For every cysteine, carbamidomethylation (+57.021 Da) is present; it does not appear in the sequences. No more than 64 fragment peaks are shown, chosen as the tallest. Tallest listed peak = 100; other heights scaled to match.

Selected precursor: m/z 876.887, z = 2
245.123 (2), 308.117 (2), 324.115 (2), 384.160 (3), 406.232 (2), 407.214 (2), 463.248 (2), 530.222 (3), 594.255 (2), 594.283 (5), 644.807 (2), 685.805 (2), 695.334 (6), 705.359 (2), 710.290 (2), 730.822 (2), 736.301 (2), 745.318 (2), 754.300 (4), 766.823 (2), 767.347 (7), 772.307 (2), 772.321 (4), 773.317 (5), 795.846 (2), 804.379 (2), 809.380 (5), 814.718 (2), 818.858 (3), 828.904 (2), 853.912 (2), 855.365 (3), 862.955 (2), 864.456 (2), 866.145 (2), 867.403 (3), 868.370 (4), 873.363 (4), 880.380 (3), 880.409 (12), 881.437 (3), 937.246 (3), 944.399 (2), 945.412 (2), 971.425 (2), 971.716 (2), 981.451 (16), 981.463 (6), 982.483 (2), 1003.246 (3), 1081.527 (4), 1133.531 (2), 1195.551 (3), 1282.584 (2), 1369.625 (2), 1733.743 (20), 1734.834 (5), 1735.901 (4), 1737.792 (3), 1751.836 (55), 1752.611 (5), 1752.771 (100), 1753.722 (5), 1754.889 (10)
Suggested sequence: YGYSSDVTANTTSGSSR 99%
Modifications: none | Elemental formula: C71H109N21O31 | Intensity explained: 44% | Cleavages seen: 8 of 16 | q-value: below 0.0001
Fragment ions:
- 245.123: y2-NH3
- 384.160: b3
- 594.283: y6
- 695.334: y7
- 754.300: b7-H2O
- 772.321: b7
- 809.380: y8
- 855.365: b8-H2O
- 868.370: precursor-NH3++
- 873.363: b8
- 880.409: y9
- 944.399: b9
- 981.463: y10
- 1195.551: y12
- 1282.584: y13
- 1369.625: y14
- 1752.771: precursor

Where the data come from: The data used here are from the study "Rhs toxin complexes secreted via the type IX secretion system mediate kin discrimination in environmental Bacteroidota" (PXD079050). Sample from Chryseobacterium nematophagum. Sample details: material: culture supernatant (secreted proteins); genotype: wild type; time: overnight culture; extract: TCA precipitation. Protease used: trypsin. Instrument used: timsTOF HT.